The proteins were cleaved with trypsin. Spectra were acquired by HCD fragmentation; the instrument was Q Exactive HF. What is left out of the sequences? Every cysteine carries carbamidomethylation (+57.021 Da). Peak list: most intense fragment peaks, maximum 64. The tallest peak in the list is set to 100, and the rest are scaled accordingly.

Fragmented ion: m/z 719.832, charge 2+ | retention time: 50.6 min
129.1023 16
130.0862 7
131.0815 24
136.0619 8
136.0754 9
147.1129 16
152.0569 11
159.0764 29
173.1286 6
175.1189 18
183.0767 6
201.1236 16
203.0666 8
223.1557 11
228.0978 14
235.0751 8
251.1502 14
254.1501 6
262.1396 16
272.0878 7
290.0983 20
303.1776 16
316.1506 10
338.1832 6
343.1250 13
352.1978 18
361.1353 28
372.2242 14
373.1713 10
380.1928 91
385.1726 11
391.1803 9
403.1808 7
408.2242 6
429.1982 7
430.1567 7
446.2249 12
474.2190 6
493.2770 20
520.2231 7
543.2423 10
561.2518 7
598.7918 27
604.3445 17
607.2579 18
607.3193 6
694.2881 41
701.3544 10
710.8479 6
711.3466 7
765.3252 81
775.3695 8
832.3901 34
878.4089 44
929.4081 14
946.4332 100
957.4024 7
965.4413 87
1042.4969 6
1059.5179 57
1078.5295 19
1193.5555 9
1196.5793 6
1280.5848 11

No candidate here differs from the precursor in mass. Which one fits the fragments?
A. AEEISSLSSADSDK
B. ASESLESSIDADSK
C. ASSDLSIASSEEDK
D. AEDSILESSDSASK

Candidate C.

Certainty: secure
Fragment assignments:
- 129.1023: y1-H2O
- 130.0862: y1-NH3
- 131.0815: a2
- 147.1129: y1
- 159.0764: b2
- 173.1286: int. LS-CO
- 201.1236: int. LS
- 203.0666: int. SD
- 228.0978: b3-H2O
- 262.1396: y2
- 272.0878: int. SSD-H2O
- 290.0983: int. SSD
- 316.1506: int. SDL
- 343.1250: b4-H2O
- 361.1353: b4
- 373.1713: y3-H2O
- 391.1803: y3
- 403.1808: int. SSDL
- 446.2249: a5
- 474.2190: b5
- 520.2231: y4
- 543.2423: b6-H2O
- 561.2518: b6
- 607.2579: y5
- 694.2881: y6
- 765.3252: y7
- 878.4089: y8
- 965.4413: y9
- 1078.5295: y10
- 1193.5555: y11
- 1280.5848: y12